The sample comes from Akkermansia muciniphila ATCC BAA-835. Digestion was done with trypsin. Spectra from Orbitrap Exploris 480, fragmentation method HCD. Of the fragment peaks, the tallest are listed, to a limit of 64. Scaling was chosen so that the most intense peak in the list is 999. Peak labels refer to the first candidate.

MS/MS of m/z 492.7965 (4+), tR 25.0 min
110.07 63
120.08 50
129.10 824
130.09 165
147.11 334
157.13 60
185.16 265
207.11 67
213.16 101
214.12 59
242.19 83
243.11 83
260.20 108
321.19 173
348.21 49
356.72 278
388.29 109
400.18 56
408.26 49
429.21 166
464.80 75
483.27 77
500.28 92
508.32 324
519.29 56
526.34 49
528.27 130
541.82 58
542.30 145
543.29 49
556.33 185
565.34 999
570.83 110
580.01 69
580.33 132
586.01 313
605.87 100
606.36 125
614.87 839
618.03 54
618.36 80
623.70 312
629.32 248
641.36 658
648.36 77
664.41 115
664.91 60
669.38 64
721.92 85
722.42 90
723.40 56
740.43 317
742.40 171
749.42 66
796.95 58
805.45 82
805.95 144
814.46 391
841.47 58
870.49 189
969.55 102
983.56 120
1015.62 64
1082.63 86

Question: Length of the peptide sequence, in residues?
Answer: Its length is 18 residues.

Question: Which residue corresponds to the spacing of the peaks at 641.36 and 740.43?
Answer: A residue mass of 99.07, that of valine (V), matches the observed gap of 99.07.

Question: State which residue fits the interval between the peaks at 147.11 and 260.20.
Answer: For a gap of 113.09, the match is leucine or isoleucine (L/I), with residue mass 113.08.

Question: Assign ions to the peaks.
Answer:
y1 +K: 147.11
y2 +I: 260.20
y3 +K: 388.29
y7(2+): 408.26
y8(2+) +I: 464.80
y9 +S: 1015.62
y9(2+): 508.32
y10(2+) +N: 565.34
y11(2+) +V: 614.87
y12(2+) +V: 664.41
y13(2+) +D: 721.92
y15(2+) +GQ: 814.46
y16(3+) +K: 586.01
y17(3+) +L: 623.70
b2 +VL: 213.16
b5 +KGQ: 526.34
b6 +D: 641.36
b6(2+): 321.19
b7 +V: 740.43
y1-H2O: 129.10
y1-NH3: 130.09
y2-H2O: 242.19
y10-H2O(2+): 556.33
y11-H2O(2+): 605.87
y11-NH3(2+): 606.36
y15-H2O(2+): 805.45
y15-NH3(2+): 805.95
b7-H2O: 722.42
b7-NH3: 723.40
a2: 185.16
VN internal: 214.12
GQDV internal: 400.18
KGQD internal: 429.21

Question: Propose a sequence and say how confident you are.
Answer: VLKGQDVVNSIVRGDKIK (prob. 99%)